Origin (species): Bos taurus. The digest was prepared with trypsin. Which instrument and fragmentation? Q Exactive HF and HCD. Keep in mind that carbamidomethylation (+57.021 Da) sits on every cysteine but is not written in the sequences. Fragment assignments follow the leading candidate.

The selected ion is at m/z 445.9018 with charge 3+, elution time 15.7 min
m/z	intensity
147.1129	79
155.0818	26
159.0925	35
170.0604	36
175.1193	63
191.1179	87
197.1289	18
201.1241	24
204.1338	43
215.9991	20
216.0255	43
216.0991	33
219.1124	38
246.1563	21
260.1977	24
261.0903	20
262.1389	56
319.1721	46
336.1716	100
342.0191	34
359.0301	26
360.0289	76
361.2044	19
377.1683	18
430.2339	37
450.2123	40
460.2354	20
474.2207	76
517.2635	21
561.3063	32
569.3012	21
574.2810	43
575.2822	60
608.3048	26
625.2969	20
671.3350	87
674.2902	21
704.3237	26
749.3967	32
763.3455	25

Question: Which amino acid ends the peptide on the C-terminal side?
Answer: The residue is lysine (K).

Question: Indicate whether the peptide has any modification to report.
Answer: No reportable modification.

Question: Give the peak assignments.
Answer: 147.1129 y1 +K, 262.1389 y2 +D, 377.1683 y3 +D, 474.2207 y4 +P, 749.3967 b6, 569.3012 b5-NH3

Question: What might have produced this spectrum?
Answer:
1. KRTEAYLPDDK, very strong, 99%

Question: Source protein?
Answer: Protein transport protein sec16 (SEC16A, F1N6K7), residues 2093 to 2103.